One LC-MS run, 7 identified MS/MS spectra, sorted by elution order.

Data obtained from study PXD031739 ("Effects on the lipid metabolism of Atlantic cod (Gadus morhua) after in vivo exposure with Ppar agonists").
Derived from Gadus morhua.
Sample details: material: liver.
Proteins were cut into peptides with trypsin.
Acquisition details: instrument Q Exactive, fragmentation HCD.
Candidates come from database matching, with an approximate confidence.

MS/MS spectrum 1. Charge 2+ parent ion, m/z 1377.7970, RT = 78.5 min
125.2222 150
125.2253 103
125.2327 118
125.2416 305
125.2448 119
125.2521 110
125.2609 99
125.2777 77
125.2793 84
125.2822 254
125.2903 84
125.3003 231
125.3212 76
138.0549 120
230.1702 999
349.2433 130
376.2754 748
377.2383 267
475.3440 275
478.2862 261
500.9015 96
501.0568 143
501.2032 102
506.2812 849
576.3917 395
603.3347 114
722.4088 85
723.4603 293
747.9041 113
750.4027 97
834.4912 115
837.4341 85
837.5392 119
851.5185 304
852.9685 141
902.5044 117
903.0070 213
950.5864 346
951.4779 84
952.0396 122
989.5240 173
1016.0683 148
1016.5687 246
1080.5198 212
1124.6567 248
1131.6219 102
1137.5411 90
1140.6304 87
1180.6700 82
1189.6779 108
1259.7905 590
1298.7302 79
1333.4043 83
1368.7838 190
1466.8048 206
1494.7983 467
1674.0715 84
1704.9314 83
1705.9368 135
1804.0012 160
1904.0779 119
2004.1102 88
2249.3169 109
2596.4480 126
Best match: [TMT6plex]-FEPFSNEGK[TMT6plex]PLVVQFTVK[TMT6plex] isolated at M+1 (prob. 99%)
Modifications: a TMT 6/10/11-plex tag on the N-terminus, a TMT 6/10/11-plex tag on K9 and a TMT 6/10/11-plex tag on K18
Bonds covered: 16 of 17
Fragment assignments:
125.2222 150 ?
125.2253 103 ?
125.2327 118 ?
125.2416 305 ?
125.2448 119 ?
125.2521 110 ?
125.2609 99 ?
125.2777 77 ?
125.2793 84 ?
125.2822 254 ?
125.2903 84 ?
125.3003 231 ?
125.3212 76 ?
138.0549 120 ?
230.1702 999 whole tag
349.2433 130 a(1)
376.2754 748 y(1)
377.2383 267 b(1)
475.3440 275 y(2)
478.2862 261 a(2)
500.9015 96 ?
501.0568 143 ?
501.2032 102 ?
506.2812 849 b(2)
576.3917 395 y(3)
603.3347 114 b(3)
722.4088 85 a(4)
723.4603 293 y(4)
747.9041 113 b(9)^2+
750.4027 97 b(4)
834.4912 115 y(5)-17
837.4341 85 b(5)
837.5392 119 y(11)^2+
851.5185 304 y(5)
852.9685 141 b(11)^2+
902.5044 117 b(12)^2+
903.0070 213 b(12)^2+ isotope
950.5864 346 y(6)
951.4779 84 b(6)
952.0396 122 b(13)^2+
989.5240 173 ?
1016.0683 148 b(14)^2+
1016.5687 246 b(14)^2+ isotope
1080.5198 212 b(7)
1124.6567 248 y(16)^2+
1131.6219 102 b(16)-17^2+
1137.5411 90 b(8)
1140.6304 87 ?
1180.6700 82 ?
1189.6779 108 ?
1259.7905 590 y(9)
1298.7302 79 ?
1333.4043 83 ?
1368.7838 190 p-17^2+
1466.8048 206 a(9)
1494.7983 467 b(9)
1674.0715 84 y(11)
1704.9314 83 b(11)
1705.9368 135 b(11) isotope
1804.0012 160 b(12)
1904.0779 119 ?
2004.1102 88 ?
2249.3169 109 ?
2596.4480 126 ?

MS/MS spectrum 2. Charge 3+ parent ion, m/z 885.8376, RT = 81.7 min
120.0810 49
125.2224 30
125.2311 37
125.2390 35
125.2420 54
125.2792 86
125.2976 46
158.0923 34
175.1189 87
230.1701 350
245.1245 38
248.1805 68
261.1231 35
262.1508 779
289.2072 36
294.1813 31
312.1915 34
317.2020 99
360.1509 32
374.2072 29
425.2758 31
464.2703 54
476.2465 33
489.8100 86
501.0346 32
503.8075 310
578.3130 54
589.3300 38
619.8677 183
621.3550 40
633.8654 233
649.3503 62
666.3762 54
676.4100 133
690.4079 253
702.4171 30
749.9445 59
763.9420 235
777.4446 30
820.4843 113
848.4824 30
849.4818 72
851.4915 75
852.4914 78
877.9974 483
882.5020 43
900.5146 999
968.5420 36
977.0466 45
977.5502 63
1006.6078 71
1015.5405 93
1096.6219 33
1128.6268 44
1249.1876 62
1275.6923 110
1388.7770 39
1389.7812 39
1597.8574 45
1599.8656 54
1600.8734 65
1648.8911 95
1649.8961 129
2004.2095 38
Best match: [TMT6plex]-SFGGAK[TMT6plex]PYIFIDPTLIVDSR isolated at M+1 (prob. 99%)
Modifications: a TMT 6/10/11-plex tag on the N-terminus and a TMT 6/10/11-plex tag on K6
Bonds covered: 15 of 19
Fragment assignments:
120.0810 49 imm(F)
125.2224 30 ?
125.2311 37 ?
125.2390 35 ?
125.2420 54 ?
125.2792 86 ?
125.2976 46 ?
158.0923 34 y(1)-17
175.1189 87 y(1)
230.1701 350 whole tag
245.1245 38 y(2)-17
248.1805 68 ?
261.1231 35 int. PY
262.1508 779 y(2)
289.2072 36 a(1)
294.1813 31 int. PTL-18
312.1915 34 int. PTL
317.2020 99 b(1)
360.1509 32 y(3)-17
374.2072 29 int. PYI
425.2758 31 int. PTLI
464.2703 54 b(2)
476.2465 33 y(4)
489.8100 86 ?
501.0346 32 ?
503.8075 310 b(6)^2+
578.3130 54 b(4)
589.3300 38 y(5)
619.8677 183 ?
621.3550 40 a(5)
633.8654 233 b(8)^2+
649.3503 62 b(5)
666.3762 54 ?
676.4100 133 ?
690.4079 253 b(9)^2+
702.4171 30 y(6)
749.9445 59 ?
763.9420 235 b(10)^2+
777.4446 30 ?
820.4843 113 b(11)^2+
848.4824 30 ?
849.4818 72 ?
851.4915 75 ?
852.4914 78 ?
877.9974 483 b(12)^2+
882.5020 43 y(8)-18
900.5146 999 y(8)
968.5420 36 b(14)-17^2+
977.0466 45 b(14)^2+
977.5502 63 b(14)^2+ isotope
1006.6078 71 b(6)
1015.5405 93 y(9)
1096.6219 33 ?
1128.6268 44 y(10)
1249.1876 62 ?
1275.6923 110 y(11)
1388.7770 39 y(12)
1389.7812 39 y(12) isotope
1597.8574 45 ?
1599.8656 54 ?
1600.8734 65 ?
1648.8911 95 y(14)
1649.8961 129 y(14) isotope
2004.2095 38 ?

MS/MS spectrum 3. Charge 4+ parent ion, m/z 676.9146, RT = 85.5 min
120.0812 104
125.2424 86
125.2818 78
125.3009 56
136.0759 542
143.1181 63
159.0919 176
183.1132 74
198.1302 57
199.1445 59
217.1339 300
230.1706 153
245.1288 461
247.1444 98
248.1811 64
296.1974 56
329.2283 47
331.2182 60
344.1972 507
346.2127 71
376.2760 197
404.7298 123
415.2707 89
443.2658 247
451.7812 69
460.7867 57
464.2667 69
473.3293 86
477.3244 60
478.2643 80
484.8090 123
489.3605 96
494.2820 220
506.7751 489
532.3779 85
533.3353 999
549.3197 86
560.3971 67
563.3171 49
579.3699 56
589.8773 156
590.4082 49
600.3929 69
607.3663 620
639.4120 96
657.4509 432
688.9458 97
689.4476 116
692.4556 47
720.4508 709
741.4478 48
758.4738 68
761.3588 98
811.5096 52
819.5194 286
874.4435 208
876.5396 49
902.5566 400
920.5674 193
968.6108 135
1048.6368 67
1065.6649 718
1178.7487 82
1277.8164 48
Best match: [TMT6plex]-TYLLVTYPFVVIPPLPEK[TMT6plex]R isolated at M+1 (prob. 99%)
Modifications: a TMT 6/10/11-plex tag on the N-terminus and a TMT 6/10/11-plex tag on K18
Bonds covered: 13 of 18
Fragment assignments:
120.0812 104 imm(F)
125.2424 86 ?
125.2818 78 ?
125.3009 56 ?
136.0759 542 imm(Y)
143.1181 63 ?
159.0919 176 ?
183.1132 74 ?
198.1302 57 ?
199.1445 59 int. VV
217.1339 300 int. PF-28
230.1706 153 whole tag
245.1288 461 int. PF
247.1444 98 int. FV
248.1811 64 ?
296.1974 56 ?
329.2283 47 ?
331.2182 60 b(1)
344.1972 507 int. PFV
346.2127 71 int. FVV
376.2760 197 ?
404.7298 123 ?
415.2707 89 ?
443.2658 247 int. PFVV
451.7812 69 ?
460.7867 57 ?
464.2667 69 ?
473.3293 86 ?
477.3244 60 ?
478.2643 80 ?
484.8090 123 y(6)^2+
489.3605 96 ?
494.2820 220 b(2)
506.7751 489 ?
532.3779 85 y(2)
533.3353 999 y(7)^2+
549.3197 86 ?
560.3971 67 ?
563.3171 49 ?
579.3699 56 a(3)
589.8773 156 y(8)^2+
590.4082 49 ?
600.3929 69 ?
607.3663 620 b(3)
639.4120 96 y(9)^2+
657.4509 432 ?
688.9458 97 y(10)^2+
689.4476 116 y(10)^2+ isotope
692.4556 47 a(4)
720.4508 709 b(4)
741.4478 48 y(4)-17
758.4738 68 y(4)
761.3588 98 ?
811.5096 52 ?
819.5194 286 b(5)
874.4435 208 ?
876.5396 49 ?
902.5566 400 b(6)-18
920.5674 193 b(6)
968.6108 135 y(6)
1048.6368 67 y(7)-17
1065.6649 718 y(7)
1178.7487 82 y(8)
1277.8164 48 y(9)

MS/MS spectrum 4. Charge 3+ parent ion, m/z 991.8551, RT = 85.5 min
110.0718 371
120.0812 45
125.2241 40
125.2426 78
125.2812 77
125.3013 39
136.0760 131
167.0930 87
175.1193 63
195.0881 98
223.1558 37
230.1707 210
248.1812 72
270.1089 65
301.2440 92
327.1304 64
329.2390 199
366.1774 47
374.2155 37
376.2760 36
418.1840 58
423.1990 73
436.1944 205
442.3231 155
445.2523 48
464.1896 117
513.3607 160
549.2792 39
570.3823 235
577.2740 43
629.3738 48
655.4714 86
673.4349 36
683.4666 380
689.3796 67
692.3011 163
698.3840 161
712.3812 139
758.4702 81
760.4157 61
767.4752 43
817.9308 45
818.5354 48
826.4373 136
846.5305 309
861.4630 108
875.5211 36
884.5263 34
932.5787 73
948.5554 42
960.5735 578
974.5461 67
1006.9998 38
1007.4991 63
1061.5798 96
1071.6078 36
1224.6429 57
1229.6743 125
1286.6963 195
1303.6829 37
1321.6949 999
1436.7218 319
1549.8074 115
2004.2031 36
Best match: [TMT6plex]-VLAGLYNPGDGHIDPYSLTMALAAGAR isolated at M+1 (prob. 99%)
Modifications: a TMT 6/10/11-plex tag on the N-terminus
Bonds covered: 21 of 26
Fragment assignments:
110.0718 371 imm(H)
120.0812 45 ?
125.2241 40 ?
125.2426 78 ?
125.2812 77 ?
125.3013 39 ?
136.0760 131 imm(Y)
167.0930 87 int. GH-28
175.1193 63 y(1)
195.0881 98 int. GH
223.1558 37 ?
230.1707 210 whole tag
248.1812 72 ?
270.1089 65 int. PGD
301.2440 92 a(1)
327.1304 64 int. PGDG
329.2390 199 b(1)
366.1774 47 int. HID
374.2155 37 y(4)
376.2760 36 ?
418.1840 58 ?
423.1990 73 int. DGHI
436.1944 205 ?
442.3231 155 b(2)
445.2523 48 y(5)
464.1896 117 int. PGDGH
513.3607 160 b(3)
549.2792 39 ?
570.3823 235 b(4)
577.2740 43 int. PGDGHI
629.3738 48 y(7)
655.4714 86 a(5)
673.4349 36 ?
683.4666 380 b(5)
689.3796 67 ?
692.3011 163 ?
698.3840 161 ?
712.3812 139 b(12)^2+
758.4702 81 ?
760.4157 61 y(8)
767.4752 43 ?
817.9308 45 b(14)-17^2+
818.5354 48 a(6)
826.4373 136 b(14)^2+
846.5305 309 b(6)
861.4630 108 y(9)
875.5211 36 ?
884.5263 34 ?
932.5787 73 a(7)
948.5554 42 ?
960.5735 578 b(7)
974.5461 67 y(10)
1006.9998 38 y(20)^2+
1007.4991 63 y(20)^2+ isotope
1061.5798 96 y(11)
1071.6078 36 ?
1224.6429 57 y(12)
1229.6743 125 b(10)
1286.6963 195 b(11)
1303.6829 37 y(13)-18
1321.6949 999 y(13)
1436.7218 319 y(14)
1549.8074 115 y(15)
2004.2031 36 ?

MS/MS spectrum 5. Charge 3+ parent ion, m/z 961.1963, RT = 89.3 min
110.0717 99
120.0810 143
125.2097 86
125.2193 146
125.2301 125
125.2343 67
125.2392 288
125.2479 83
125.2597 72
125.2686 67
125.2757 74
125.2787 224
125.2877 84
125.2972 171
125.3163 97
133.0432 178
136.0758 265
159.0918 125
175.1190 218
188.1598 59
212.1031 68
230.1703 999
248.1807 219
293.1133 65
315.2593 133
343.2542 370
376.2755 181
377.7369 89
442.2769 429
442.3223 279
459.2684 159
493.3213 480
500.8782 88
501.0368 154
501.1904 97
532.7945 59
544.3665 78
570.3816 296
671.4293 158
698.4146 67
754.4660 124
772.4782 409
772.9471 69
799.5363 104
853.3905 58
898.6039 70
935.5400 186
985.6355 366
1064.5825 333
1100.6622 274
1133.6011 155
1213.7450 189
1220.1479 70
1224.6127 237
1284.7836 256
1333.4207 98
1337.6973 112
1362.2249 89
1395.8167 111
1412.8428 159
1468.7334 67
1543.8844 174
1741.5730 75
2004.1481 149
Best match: [TMT6plex]-LVQTTYEC[Carbamidomethyl]LMQAIDSVK[TMT6plex]PGIR isolated at M+1 (prob. 99%)
Modifications: a TMT 6/10/11-plex tag on the N-terminus, carbamidomethylation on C8 and a TMT 6/10/11-plex tag on K17
Bonds covered: 18 of 20
Fragment assignments:
110.0717 99 ?
120.0810 143 ?
125.2097 86 ?
125.2193 146 ?
125.2301 125 ?
125.2343 67 ?
125.2392 288 ?
125.2479 83 ?
125.2597 72 ?
125.2686 67 ?
125.2757 74 ?
125.2787 224 ?
125.2877 84 ?
125.2972 171 ?
125.3163 97 ?
133.0432 178 imm(C(cam))
136.0758 265 imm(Y)
159.0918 125 ?
175.1190 218 y(1)
188.1598 59 ?
212.1031 68 ?
230.1703 999 whole tag
248.1807 219 ?
293.1133 65 int. YE
315.2593 133 a(1)
343.2542 370 b(1)
376.2755 181 ?
377.7369 89 ?
442.2769 429 y(4)
442.3223 279 b(2)
459.2684 159 ?
493.3213 480 y(7)^2+
500.8782 88 ?
501.0368 154 ?
501.1904 97 ?
532.7945 59 ?
544.3665 78 int. SVK[TMT6plex]
570.3816 296 b(3)
671.4293 158 b(4)
698.4146 67 y(11)-17^2+
754.4660 124 b(5)-18
772.4782 409 b(5)
772.9471 69 ?
799.5363 104 y(5)
853.3905 58 ?
898.6039 70 y(6)
935.5400 186 b(6)
985.6355 366 y(7)
1064.5825 333 b(7)
1100.6622 274 y(8)
1133.6011 155 ?
1213.7450 189 y(9)
1220.1479 70 b(17)^2+
1224.6127 237 b(8)
1284.7836 256 y(10)
1333.4207 98 ?
1337.6973 112 b(9)
1362.2249 89 ?
1395.8167 111 y(11)-17
1412.8428 159 y(11)
1468.7334 67 b(10)
1543.8844 174 y(12)
1741.5730 75 ?
2004.1481 149 ?

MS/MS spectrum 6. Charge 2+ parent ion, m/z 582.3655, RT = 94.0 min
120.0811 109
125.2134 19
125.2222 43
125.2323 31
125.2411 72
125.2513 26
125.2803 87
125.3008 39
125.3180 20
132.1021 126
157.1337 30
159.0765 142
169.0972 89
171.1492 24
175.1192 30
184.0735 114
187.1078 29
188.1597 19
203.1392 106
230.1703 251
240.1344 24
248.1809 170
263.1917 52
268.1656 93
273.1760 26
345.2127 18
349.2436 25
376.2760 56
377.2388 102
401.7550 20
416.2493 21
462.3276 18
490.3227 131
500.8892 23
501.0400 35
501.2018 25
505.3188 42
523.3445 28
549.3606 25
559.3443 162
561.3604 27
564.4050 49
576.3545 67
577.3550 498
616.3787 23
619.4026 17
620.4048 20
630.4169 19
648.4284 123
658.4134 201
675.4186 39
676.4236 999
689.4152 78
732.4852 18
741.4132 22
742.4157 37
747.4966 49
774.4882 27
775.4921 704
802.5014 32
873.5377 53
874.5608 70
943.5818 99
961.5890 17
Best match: [TMT6plex]-FLSVVVSAL (prob. 99%)
Modifications: a TMT 6/10/11-plex tag on the N-terminus
Bonds covered: 8 of 8
Specificity: one end was not made by the enzyme
Fragment assignments:
120.0811 109 imm(F)
125.2134 19 ?
125.2222 43 ?
125.2323 31 ?
125.2411 72 ?
125.2513 26 ?
125.2803 87 ?
125.3008 39 ?
125.3180 20 ?
132.1021 126 y(1)
157.1337 30 ?
159.0765 142 int. SA
169.0972 89 int. SV-18
171.1492 24 ?
175.1192 30 ?
184.0735 114 ?
187.1078 29 int. SV
188.1597 19 ?
203.1392 106 y(2)
230.1703 251 whole tag
240.1344 24 ?
248.1809 170 ?
263.1917 52 ?
268.1656 93 ?
273.1760 26 ?
345.2127 18 ?
349.2436 25 a(1)
376.2760 56 ?
377.2388 102 b(1)
401.7550 20 ?
416.2493 21 ?
462.3276 18 a(2)
490.3227 131 b(2)
500.8892 23 ?
501.0400 35 ?
501.2018 25 ?
505.3188 42 ?
523.3445 28 ?
549.3606 25 a(3)
559.3443 162 b(3)-18
561.3604 27 ?
564.4050 49 ?
576.3545 67 ?
577.3550 498 b(3)
616.3787 23 ?
619.4026 17 ?
620.4048 20 ?
630.4169 19 ?
648.4284 123 a(4)
658.4134 201 b(4)-18
675.4186 39 ?
676.4236 999 b(4)
689.4152 78 ?
732.4852 18 ?
741.4132 22 ?
742.4157 37 ?
747.4966 49 a(5)
774.4882 27 ?
775.4921 704 b(5)
802.5014 32 ?
873.5377 53 ?
874.5608 70 b(6)
943.5818 99 b(7)-18
961.5890 17 b(7)

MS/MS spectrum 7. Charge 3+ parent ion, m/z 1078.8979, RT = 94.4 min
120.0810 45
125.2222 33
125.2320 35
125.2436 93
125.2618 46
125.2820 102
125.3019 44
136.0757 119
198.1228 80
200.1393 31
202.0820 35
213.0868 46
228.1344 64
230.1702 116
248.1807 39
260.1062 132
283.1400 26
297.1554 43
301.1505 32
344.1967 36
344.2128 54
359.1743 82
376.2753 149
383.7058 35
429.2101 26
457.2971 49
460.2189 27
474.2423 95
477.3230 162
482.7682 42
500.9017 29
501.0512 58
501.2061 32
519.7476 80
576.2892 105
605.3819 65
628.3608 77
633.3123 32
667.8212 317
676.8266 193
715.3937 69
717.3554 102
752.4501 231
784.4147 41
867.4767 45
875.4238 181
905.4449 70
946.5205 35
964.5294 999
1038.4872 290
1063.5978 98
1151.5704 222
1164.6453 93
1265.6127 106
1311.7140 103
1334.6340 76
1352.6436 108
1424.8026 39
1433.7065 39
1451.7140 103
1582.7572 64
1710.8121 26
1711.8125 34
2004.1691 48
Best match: [TMT6plex]-NLGNSC[Carbamidomethyl]YLNSVMQVLFTVPDFQTK[TMT6plex] isolated at M+1 (prob. 99%)
Modifications: a TMT 6/10/11-plex tag on the N-terminus, carbamidomethylation on C6 and a TMT 6/10/11-plex tag on K24
Bonds covered: 22 of 23
Fragment assignments:
120.0810 45 imm(F)
125.2222 33 ?
125.2320 35 ?
125.2436 93 ?
125.2618 46 ?
125.2820 102 ?
125.3019 44 ?
136.0757 119 imm(Y)
198.1228 80 ?
200.1393 31 int. LN-28
202.0820 35 int. NS
213.0868 46 int. PD
228.1344 64 int. LN
230.1702 116 whole tag
248.1807 39 ?
260.1062 132 int. MQ
283.1400 26 int. NSV-18
297.1554 43 ?
301.1505 32 int. NSV
344.1967 36 ?
344.2128 54 b(1)
359.1743 82 int. VMQ
376.2753 149 y(1)
383.7058 35 ?
429.2101 26 ?
457.2971 49 b(2)
460.2189 27 ?
474.2423 95 ?
477.3230 162 y(2)
482.7682 42 y(6)^2+
500.9017 29 ?
501.0512 58 ?
501.2061 32 ?
519.7476 80 ?
576.2892 105 ?
605.3819 65 y(3)
628.3608 77 b(4)
633.3123 32 ?
667.8212 317 ?
676.8266 193 ?
715.3937 69 b(5)
717.3554 102 ?
752.4501 231 y(4)
784.4147 41 ?
867.4767 45 y(5)
875.4238 181 b(6)
905.4449 70 ?
946.5205 35 y(6)-18
964.5294 999 y(6)
1038.4872 290 b(7)
1063.5978 98 y(7)
1151.5704 222 b(8)
1164.6453 93 y(8)
1265.6127 106 b(9)
1311.7140 103 y(9)
1334.6340 76 b(10)-18
1352.6436 108 b(10)
1424.8026 39 y(10)
1433.7065 39 b(11)-18
1451.7140 103 b(11)
1582.7572 64 b(12)
1710.8121 26 b(13)
1711.8125 34 b(13) isotope
2004.1691 48 ?